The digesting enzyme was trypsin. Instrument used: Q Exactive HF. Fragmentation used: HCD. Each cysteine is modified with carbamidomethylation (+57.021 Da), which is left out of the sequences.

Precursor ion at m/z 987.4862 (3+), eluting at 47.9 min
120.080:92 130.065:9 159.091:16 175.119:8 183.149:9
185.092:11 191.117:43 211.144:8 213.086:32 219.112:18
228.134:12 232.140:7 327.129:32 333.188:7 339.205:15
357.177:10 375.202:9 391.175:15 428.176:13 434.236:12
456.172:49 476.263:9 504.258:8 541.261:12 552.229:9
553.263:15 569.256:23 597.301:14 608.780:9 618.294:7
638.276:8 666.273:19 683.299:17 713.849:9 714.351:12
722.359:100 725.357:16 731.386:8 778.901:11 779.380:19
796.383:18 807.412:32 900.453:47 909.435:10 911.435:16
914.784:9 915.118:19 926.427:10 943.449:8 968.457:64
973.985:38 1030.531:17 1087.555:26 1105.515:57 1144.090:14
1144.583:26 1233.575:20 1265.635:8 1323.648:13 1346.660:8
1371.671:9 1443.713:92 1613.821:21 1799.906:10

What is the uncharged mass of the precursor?
The neutral mass is 2959.437 Da, from (m/z − 1.00728) × 3.

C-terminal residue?
It is arginine (R).

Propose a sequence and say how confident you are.
#1 FAPDNELNLFWGLPLQHGWQYTTGR (prob. 99%)

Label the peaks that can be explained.
722.359 = y12++ | 120.080 = imm(F) | 1443.713 = y12 | 968.457 = y8 | 1105.515 = y9 | 456.172 = int(PDNE) | 900.453 = y15++ | 191.117 = a2 | 973.985 = y16++ | 807.412 = y14++ | 213.086 = int(PD) | 327.129 = int(PDN) | 1144.583 = y19++ isotope | 1087.555 = y18++ | 569.256 = int(PDNEL) | 1613.821 = y14 | 1233.575 = y10 | 915.118 = y23+++ isotope | 219.112 = b2 | 1030.531 = y17++ | 683.299 = int(PDNELN) | 725.357 = y6 | 159.091 = imm(W) | 911.435 = y7 | 553.263 = y9++ | 339.205 = int(PLQ) | 391.175 = int(FWG) | 597.301 = y5 | 1144.090 = y19++ | 434.236 = y4 | 228.134 = int(LN) | 714.351 = y12-NH3++ isotope | 185.092 = int(PD-CO) | 778.901 = y13++ | 1799.906 = y15 | 357.177 = int(NEL) | 914.784 = y23+++ | 476.263 = int(PLQH) | 183.149 = int(LP-CO) | 713.849 = y12-NH3++ | 608.780 = y10-NH3++ | 1371.671 = y23++ | 375.202 = int(NLF) | 504.258 = int(LFWG) | 1346.660 = y11 | 211.144 = int(LP) | 175.119 = y1 | 1265.635 = y21++ | 333.188 = y3 | 232.140 = y2